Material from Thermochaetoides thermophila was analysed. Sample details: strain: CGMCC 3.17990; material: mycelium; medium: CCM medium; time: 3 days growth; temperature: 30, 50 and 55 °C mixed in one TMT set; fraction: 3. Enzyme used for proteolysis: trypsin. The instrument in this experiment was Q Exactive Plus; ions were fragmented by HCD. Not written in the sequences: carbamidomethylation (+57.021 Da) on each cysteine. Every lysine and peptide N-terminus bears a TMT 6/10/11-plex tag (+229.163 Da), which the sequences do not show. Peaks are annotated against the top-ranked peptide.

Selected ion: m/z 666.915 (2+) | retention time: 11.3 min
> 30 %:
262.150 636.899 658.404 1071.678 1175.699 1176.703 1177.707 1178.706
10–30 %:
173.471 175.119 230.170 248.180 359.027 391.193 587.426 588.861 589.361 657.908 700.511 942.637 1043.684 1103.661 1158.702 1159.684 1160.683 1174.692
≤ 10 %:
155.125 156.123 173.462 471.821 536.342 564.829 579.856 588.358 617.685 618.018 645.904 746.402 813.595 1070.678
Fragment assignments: 175.119 is y1, 230.170 is whole tag, 262.150 is y2, 391.193 is y3, 471.821 is b4++, 536.342 is b5++, 579.856 is b6++, 587.426 is b1, 657.908 is p-H2O++, 658.404 is p-NH3++, 700.511 is b2, 746.402 is y6, 813.595 is b3, 942.637 is b4, 1043.684 is a5, 1071.678 is b5, 1158.702 is b6
Peptide candidates:
  KIIEESR - 0.65
  KLLEESR - 0.35
Precursor neutral mass: 1331.815 Da